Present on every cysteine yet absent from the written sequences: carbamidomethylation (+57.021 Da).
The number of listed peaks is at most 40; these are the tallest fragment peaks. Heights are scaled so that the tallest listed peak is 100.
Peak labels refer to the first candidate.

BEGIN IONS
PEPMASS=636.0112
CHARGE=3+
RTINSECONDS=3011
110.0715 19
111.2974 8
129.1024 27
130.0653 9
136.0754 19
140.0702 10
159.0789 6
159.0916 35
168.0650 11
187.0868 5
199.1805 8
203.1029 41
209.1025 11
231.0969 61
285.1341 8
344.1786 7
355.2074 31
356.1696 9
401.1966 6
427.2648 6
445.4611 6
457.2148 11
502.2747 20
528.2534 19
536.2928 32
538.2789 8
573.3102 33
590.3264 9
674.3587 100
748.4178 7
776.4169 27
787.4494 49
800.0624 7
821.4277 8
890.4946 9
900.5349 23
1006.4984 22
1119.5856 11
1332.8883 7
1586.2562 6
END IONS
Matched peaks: {"355.2074": "y3 +HAK", "502.2747": "y4 +F", "573.3102": "y5 +A", "674.3587": "y6 +T", "787.4494": "y7 +I", "900.5349": "y8 +L", "231.0969": "b2 +TE", "344.1786": "b3 +L", "401.1966": "b4 +G", "1006.4984": "b8", "1119.5856": "b9 +L", "776.4169": "b13²⁺", "129.1024": "y1-H2O", "203.1029": "a2", "209.1025": "internal-HA", "285.1341": "internal-FH", "356.1696": "internal-AFH", "427.2648": "internal-LGKQ", "457.2148": "internal-TAFH", "110.0715": "immonium H", "136.0754": "immonium Y", "159.0916": "immonium W"}
Peptide matches:
#1 TELGKQYWLITAFHAK - secure, 99%
Mods: none
Calculated monoisotopic mass: 1905.0149 Da
Explained intensity: 77%
Protein: TGF-beta receptor type-2 (TGFBR2, P37173)
Order taken from the database: T1-E2, K5-W8, H14-K16

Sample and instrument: The sample originates from Homo sapiens. For digestion, trypsin was used. The technique used to fragment the peptides was HCD.